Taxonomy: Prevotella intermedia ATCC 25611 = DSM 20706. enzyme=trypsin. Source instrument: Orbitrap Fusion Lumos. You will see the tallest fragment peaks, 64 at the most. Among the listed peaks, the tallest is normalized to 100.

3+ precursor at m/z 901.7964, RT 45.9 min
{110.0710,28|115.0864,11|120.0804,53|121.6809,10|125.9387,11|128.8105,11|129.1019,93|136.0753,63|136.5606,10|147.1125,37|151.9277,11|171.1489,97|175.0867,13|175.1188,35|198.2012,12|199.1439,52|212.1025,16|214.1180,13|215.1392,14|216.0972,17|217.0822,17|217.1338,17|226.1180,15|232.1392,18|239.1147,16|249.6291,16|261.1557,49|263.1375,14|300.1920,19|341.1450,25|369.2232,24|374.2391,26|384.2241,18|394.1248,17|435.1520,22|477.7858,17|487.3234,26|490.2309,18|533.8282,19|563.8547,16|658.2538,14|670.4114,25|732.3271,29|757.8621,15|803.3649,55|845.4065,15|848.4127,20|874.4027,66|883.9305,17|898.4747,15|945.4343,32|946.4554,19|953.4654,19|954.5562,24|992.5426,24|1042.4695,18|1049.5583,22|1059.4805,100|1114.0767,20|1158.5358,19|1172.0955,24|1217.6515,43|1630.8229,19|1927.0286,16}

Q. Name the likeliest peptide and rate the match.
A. {"LKSEIVGLNVVYDDVNAAANQEEGR": "90%"}

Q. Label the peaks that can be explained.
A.
175.1188 → y1+
232.1392 → y2+
490.2309 → y4+
732.3271 → y6+
803.3649 → y7+
874.4027 → y8+
945.4343 → y9+
1059.4805 → y10+
1158.5358 → y11+
670.4114 → b6+
954.5562 → b9+
477.7858 → b9++
1172.0955 → b22++
1042.4695 → y10-NH3+
214.1180 → internal-AAA
384.2241 → internal-VGLN
394.1248 → internal-YDD
136.0753 → Imm-Y

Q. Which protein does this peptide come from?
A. Sodium:proton antiporter (CTM50_06395, A0A2D3NBB3), residues 440 to 464; number of other genes with the same peptide: 6.

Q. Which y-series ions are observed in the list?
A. y1, y2, y4, y6, y7, y8, y9, y10 and y11.

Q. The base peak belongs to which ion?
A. The peak at m/z 1059.4805 comes from y10+, that is, the last 10 residues (NAAANQEEGR), charge 1+.